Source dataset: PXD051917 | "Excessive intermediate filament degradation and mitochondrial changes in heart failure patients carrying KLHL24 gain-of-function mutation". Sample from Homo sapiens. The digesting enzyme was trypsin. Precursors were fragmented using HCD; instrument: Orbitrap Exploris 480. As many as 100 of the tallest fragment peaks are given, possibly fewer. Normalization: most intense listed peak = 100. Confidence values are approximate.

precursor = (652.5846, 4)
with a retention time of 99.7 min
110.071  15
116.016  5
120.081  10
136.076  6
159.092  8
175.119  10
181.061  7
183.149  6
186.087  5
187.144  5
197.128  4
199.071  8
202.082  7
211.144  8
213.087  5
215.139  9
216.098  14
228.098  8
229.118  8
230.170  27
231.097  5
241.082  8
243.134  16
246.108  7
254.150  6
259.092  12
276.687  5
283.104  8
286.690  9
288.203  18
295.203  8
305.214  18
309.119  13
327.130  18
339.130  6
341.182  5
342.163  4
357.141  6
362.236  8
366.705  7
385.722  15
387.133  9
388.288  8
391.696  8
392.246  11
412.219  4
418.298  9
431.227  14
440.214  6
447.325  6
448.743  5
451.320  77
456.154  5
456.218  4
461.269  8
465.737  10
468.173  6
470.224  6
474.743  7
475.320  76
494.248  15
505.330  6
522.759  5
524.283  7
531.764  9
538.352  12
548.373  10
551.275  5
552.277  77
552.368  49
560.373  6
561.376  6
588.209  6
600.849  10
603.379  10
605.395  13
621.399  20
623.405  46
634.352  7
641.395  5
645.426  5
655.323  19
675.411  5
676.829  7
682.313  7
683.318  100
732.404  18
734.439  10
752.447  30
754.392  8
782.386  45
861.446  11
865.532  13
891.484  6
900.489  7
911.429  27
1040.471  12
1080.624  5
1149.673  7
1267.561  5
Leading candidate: [+304.2071]-SC[+57.0215]MVEESGTLESQLEATK[+304.2071] - 0.99
Modifications: a TMTpro tag on the N-terminus, carbamidomethylation on C2 and a TMTpro tag on K18; Theoretical neutral mass: 2606.3065 Da; Precursor mass error: +1.1 ppm; Intensity explained: 52%; Backbone bonds with an ion: 12 of 17; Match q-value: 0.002; From protein: Spectrin alpha chain, non-erythrocytic 1 (SPTAN1, Q13813); Organism: Homo sapiens; Peptide ends: one end was not made by the enzyme
Peak labels: internal TL-CO = 187.144; internal TL-H2O = 197.128; internal TL = 215.139; internal SQ = 216.098; internal SGT-H2O = 228.098; internal VE = 229.118; internal EE-CO = 231.097; internal EE-H2O = 241.082; internal LE = 243.134; internal SGT = 246.108; internal EE = 259.092; y2²⁺ = 276.687; intact tag = 305.214; b1 = 392.246; y1 = 451.320; a2 = 524.283; b2 = 552.277; y2 = 552.368; y3-H2O = 605.395; y3 = 623.405; a3 = 655.323; b3 = 683.318; y11-NH3²⁺ = 732.404; y4-H2O = 734.439; y4 = 752.447; a4 = 754.392; b4 = 782.386; y5 = 865.532; b5 = 911.429; b6 = 1040.471; y7 = 1080.624; b9-H2O = 1267.561